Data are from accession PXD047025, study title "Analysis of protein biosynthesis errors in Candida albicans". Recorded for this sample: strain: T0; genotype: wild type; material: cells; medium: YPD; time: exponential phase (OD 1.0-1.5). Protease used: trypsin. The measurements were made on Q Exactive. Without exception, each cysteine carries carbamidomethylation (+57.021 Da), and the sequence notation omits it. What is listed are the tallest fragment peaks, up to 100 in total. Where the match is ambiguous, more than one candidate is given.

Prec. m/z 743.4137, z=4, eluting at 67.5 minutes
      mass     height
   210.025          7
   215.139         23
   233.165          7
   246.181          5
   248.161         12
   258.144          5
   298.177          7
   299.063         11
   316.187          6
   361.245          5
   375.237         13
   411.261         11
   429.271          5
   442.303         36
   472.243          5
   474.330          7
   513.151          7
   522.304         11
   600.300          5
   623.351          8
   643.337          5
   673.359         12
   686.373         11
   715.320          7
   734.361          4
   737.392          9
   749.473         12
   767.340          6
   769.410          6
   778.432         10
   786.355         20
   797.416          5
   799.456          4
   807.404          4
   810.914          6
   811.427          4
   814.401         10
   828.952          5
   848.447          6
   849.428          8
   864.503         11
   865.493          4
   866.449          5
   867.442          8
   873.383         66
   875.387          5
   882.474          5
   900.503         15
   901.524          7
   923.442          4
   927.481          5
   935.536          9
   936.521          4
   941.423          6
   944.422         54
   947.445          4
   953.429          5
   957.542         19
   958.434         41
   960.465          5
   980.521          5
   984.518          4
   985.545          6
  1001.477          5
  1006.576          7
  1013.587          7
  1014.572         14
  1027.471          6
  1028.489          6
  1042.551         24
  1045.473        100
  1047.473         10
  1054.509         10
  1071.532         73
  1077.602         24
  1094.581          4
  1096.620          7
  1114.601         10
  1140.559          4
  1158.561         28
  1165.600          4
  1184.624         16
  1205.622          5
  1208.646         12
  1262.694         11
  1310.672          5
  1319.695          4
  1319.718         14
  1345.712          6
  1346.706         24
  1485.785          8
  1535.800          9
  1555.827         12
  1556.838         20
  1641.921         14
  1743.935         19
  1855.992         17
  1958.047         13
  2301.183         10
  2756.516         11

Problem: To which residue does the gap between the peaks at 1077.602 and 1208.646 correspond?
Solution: It works out to 131.044, which fits methionine (M) (residue mass 131.040).

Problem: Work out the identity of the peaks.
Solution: 215.139 [b2], 246.181 [y2], 298.177 [b3-H2O], 316.187 [b3], 375.237 [y7^2], 411.261 [b4-H2O], 429.271 [b4], 442.303 [y4], 472.243 [internal IKDD], 673.359 [y13^2], 749.473 [y7], 778.432 [y15^2], 828.952 [y16^2], 864.503 [y8], 900.503 [b8], 935.536 [y9], 1006.576 [y10], 1013.587 [b9], 1077.602 [y11], 1096.620 [b10-H2O], 1208.646 [y12], 1262.694 [y24-H2O^2], 1319.718 [y25-NH3^2], 1345.712 [y13], 1555.827 [y15], 1556.838 [y15+i], 1743.935 [y17], 1958.047 [y19], 2301.183 [y22], 2756.516 [y26]

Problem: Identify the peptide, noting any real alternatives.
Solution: TLTIIKDDITLSTPLHMAAAN[+0.9840]GHLPVVK, 0.99